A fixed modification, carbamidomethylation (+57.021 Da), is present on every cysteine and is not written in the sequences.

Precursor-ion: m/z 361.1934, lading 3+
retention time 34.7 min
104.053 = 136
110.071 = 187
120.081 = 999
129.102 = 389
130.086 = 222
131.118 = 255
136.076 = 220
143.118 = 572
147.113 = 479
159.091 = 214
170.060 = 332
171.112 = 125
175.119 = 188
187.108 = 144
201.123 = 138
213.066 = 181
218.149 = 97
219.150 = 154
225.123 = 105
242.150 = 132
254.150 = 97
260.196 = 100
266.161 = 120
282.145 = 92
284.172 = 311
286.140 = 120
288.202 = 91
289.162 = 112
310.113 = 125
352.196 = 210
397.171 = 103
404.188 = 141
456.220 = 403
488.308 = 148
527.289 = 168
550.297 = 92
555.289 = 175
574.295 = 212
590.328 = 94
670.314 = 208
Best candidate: LQGLDVGDHK
Reliability: confident, 99%
Formula: C46H76N14O16
Explained intensity: 37%
Bonds covered: 6 of 9
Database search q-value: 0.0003
Order not fixed by the main ion series: L1-Q2, G3-L4, G7-D8
Matched peaks: y1 at 147.113 | y4 at 456.220 | y1-18 at 129.102 | y2 at 284.172 | y1-17 at 130.086 | y6 at 670.314 | imm(H) at 110.071 | y5 at 555.289 | b2 at 242.150 | GDH internal at 310.113 | GLD internal at 286.140 | y2-18 at 266.161 | b2-17 at 225.123 | b3-17 at 282.145

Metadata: Organism of origin: Marchantia polymorpha. Conditions of this sample: run type: fraction series; material: thallus with rhizoids; pooled conditions: Tak-1, Tak-2, Mpfer-1, Mpmri-1; extract: strong cation exchange fractionation; fraction: SCX fraction 6. Enzyme used for proteolysis: trypsin. Acquisition details: instrument Q Exactive Plus, fragmentation HCD.